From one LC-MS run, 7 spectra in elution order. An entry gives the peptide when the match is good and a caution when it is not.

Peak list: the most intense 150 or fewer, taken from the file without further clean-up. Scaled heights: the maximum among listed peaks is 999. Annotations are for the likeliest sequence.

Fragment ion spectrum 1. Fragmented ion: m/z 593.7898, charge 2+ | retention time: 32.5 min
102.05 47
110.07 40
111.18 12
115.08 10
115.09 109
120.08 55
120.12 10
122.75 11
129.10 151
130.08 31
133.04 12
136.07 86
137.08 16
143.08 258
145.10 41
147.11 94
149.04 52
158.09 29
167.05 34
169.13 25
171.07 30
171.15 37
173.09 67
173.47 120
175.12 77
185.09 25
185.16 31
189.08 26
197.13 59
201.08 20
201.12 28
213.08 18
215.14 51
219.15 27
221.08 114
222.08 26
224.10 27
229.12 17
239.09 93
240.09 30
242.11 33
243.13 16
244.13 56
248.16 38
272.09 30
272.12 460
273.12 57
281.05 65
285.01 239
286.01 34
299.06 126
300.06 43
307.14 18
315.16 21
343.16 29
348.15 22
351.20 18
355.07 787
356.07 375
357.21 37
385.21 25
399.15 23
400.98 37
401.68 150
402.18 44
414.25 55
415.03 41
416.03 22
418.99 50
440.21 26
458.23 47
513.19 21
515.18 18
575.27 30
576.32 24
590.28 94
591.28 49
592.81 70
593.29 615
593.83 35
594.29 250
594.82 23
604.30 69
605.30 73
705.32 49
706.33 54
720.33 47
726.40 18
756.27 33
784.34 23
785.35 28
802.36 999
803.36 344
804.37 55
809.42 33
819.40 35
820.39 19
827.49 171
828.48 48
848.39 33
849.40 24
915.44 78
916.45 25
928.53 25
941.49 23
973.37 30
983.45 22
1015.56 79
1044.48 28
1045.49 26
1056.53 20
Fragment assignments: 802.36 [y7], 272.12 [b3], 803.36 [y7 isotope], 143.08 [b2], 401.68 [y7++], 115.09 [a2], 590.28 [y5], 915.44 [y8], 175.12 [y1], 273.12 [b3 isotope], 244.13 [a3], 804.37 [y7 2nd isotope], 705.32 [y6], 591.28 [y5 isotope], 102.05 [E immonium], 458.23 [y8++], 402.18 [y7++ isotope], 357.21 [a4], 158.09 [y1-NH3], 785.35 [y7-NH3], 1044.48 [y9], 440.21 [internal IPDN], 1045.49 [y9 isotope], 916.45 [y8 isotope], 385.21 [b4], 784.34 [y7-H2O]
Candidates, best first:
1) AAEIPDNTAER 0.99

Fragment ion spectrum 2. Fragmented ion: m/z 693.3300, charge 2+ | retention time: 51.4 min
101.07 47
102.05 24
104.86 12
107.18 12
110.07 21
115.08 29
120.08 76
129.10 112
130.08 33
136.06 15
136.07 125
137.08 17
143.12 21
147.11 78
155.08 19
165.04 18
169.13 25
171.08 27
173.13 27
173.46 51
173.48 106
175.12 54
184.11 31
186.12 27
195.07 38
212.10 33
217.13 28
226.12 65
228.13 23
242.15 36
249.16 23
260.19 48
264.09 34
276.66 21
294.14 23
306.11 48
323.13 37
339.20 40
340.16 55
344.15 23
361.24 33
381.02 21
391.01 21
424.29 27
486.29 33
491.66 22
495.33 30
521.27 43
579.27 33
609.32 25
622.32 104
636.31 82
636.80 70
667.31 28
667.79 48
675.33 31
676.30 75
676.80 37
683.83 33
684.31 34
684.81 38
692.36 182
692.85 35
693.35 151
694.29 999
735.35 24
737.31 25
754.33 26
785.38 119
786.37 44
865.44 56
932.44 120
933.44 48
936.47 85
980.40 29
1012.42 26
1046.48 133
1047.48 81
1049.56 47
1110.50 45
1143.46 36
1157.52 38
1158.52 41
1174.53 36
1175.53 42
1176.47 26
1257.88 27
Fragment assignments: 1046.48 [y8], 136.07 [Y immonium], 932.44 [y7], 785.38 [y6], 129.10 [y1-H2O], 622.32 [y5], 636.31 [y10++], 1047.48 [y8 isotope], 147.11 [y1], 120.08 [F immonium], 340.16 [b3], 260.19 [y2], 933.44 [y7 isotope], 101.07 [Q immonium], 521.27 [y4], 1175.53 [y9 isotope], 1158.52 [y9-NH3 isotope], 684.81 [precursor-NH3++], 1157.52 [y9-NH3], 195.07 [b2-NH3], 323.13 [b3-NH3], 1174.53 [y9], 684.31 [precursor-H2O++], 212.10 [b2], 130.08 [y1-NH3], 579.27 [y9-NH3++], 361.24 [y3], 184.11 [a2], 137.08 [Y immonium isotope]
Candidates, best first:
1) NPQNFYTC[Carbamidomethyl]TLK 0.99

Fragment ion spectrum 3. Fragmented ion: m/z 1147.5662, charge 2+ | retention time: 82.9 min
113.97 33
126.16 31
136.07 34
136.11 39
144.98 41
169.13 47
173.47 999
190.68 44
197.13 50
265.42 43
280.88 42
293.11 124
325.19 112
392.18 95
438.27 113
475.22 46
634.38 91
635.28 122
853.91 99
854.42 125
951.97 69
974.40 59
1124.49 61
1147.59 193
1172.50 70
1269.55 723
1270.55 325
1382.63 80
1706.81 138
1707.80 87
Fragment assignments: 1269.55 [y11], 1270.55 [y11 isotope], 1706.81 [y15], 854.42 [y15++ isotope], 293.11 [b2], 635.28 [y11++], 438.27 [internal PLNL], 325.19 [internal PLN], 853.91 [y15++], 392.18 [b3], 634.38 [internal PVPLNL], 1707.80 [y15 isotope], 1382.63 [y12], 1172.50 [y10], 951.97 [y17++], 974.40 [y8], 197.13 [internal VP], 169.13 [internal VP-CO], 136.07 [Y immonium]
Candidates, best first:
1) YEVPVPLNLPPTPETDENNR 0.90

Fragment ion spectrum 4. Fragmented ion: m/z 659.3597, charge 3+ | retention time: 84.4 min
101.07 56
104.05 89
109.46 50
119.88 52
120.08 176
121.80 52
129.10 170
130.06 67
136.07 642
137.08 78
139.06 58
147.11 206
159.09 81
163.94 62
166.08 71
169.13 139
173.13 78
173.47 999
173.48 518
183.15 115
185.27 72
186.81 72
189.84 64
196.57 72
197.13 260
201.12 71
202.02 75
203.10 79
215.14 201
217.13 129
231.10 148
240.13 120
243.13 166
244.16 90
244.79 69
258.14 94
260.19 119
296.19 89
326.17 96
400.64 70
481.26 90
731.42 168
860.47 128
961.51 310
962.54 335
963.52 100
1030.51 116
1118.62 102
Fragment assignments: 136.07 [Y immonium], 961.51 [y8], 147.11 [y1], 215.14 [a2], 129.10 [y1-H2O], 731.42 [y6], 243.13 [b2], 860.47 [y7], 240.13 [internal VTG-H2O], 260.19 [y2], 258.14 [internal VTG], 481.26 [y8++], 296.19 [internal PVV], 137.08 [Y immonium isotope], 101.07 [Q immonium]
Candidates, best first:
1) ELYPVVTGGVTETQELLK 0.90

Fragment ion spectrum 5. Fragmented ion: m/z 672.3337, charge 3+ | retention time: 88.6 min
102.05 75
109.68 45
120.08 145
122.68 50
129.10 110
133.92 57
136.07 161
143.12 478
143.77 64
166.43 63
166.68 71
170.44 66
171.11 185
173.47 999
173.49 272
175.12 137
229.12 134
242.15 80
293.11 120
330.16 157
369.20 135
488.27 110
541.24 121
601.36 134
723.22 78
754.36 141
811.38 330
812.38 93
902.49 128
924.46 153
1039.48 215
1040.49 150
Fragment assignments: 143.12 [a2], 811.38 [y8], 1039.48 [y10], 171.11 [b2], 136.07 [Y immonium], 330.16 [internal ITD], 924.46 [y9], 754.36 [y7], 175.12 [y1], 369.20 [y3], 541.24 [y5], 812.38 [y8 isotope], 102.05 [E immonium]
Candidates, best first:
1) GITDLYEALDLGNVGDGHR 0.90

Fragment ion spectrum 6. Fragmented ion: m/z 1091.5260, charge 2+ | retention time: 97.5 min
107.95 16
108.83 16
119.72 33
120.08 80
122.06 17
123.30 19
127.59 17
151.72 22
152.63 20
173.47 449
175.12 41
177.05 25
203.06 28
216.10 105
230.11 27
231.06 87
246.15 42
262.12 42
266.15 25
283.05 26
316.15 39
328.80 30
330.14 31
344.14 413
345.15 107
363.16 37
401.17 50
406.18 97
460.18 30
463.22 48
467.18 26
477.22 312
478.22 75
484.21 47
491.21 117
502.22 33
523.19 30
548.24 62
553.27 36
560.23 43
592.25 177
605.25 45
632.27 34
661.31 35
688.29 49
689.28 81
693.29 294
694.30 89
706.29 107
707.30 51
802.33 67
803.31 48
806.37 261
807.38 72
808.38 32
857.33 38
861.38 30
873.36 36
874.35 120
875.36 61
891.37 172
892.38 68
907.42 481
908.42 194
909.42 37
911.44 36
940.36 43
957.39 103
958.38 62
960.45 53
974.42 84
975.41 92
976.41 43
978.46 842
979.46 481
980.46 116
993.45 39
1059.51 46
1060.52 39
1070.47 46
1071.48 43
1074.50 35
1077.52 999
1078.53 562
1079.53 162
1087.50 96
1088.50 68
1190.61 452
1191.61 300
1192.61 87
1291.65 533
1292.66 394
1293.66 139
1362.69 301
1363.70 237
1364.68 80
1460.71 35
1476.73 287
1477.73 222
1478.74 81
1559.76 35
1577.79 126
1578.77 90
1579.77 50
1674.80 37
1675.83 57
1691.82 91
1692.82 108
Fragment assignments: 1077.52 [y10], 978.46 [y9], 1078.53 [y10 isotope], 1291.65 [y12], 907.42 [y8], 979.46 [y9 isotope], 1190.61 [y11], 344.14 [b3], 1292.66 [y12 isotope], 477.22 [y4], 1362.69 [y13], 1191.61 [y11 isotope], 693.29 [y6], 1476.73 [y14], 806.37 [y7], 1363.70 [y13 isotope], 1477.73 [y14 isotope], 908.42 [y8 isotope], 592.25 [y5], 891.37 [b8], 1079.53 [y10 2nd isotope], 1293.66 [y12 2nd isotope], 1577.79 [y15], 874.35 [b8-NH3], 491.21 [b4], 980.46 [y9 2nd isotope], 1692.82 [y16 isotope], 706.29 [b6], 345.15 [b3 isotope], 216.10 [internal NT], 406.18 [y3], 1087.50 [b10-H2O], 1691.82 [y16], 694.30 [y6 isotope], 231.06 [b2], 1192.61 [y11 2nd isotope], 974.42 [b9-H2O], 1478.74 [y14 2nd isotope], 120.08 [F immonium], 478.22 [y4 isotope], 807.38 [y7 isotope], 1088.50 [b10-H2O isotope], 892.38 [b8 isotope], 802.33 [b7-H2O], 875.36 [b8-NH3 isotope], 960.45 [y9-H2O], 707.30 [b6 isotope], 401.17 [internal NTNA], 688.29 [b6-H2O], 803.31 [b7-NH3], 1059.51 [y10-H2O], 605.25 [b5], 246.15 [y2], 262.12 [internal FN], 175.12 [y1], 1060.52 [y10-H2O isotope], 316.15 [a3], 363.16 [internal FNT], 1674.80 [y16-NH3], 873.36 [b8-H2O], 1559.76 [y15-H2O], 808.38 [y7 2nd isotope], 330.14 [internal NTN], 203.06 [a2]
Candidates, best first:
1) DDLFNTNATIVATLTDAC[Carbamidomethyl]AR 0.99

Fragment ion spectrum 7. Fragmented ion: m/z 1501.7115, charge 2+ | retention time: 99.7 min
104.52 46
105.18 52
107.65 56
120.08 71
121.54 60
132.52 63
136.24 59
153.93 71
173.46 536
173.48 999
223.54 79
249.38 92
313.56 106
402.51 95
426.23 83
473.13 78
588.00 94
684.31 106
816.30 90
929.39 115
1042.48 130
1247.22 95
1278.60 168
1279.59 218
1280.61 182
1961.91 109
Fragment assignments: 1279.59 [y11 isotope], 1278.60 [y11], 1042.48 [b9], 929.39 [b8], 816.30 [b7], 120.08 [F immonium]
Candidates, best first:
1) DEGFYGFLLPESQIQPTC[Carbamidomethyl]EETMLAVK 0.60

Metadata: The analysed material came from Labeo rohita. Recorded for this sample: material: intestine tissue; treatment: vehicle (PBS injection); time: 48 hours post infection. Proteins were proteolysed with trypsin. Run on Orbitrap Fusion, fragmented with HCD.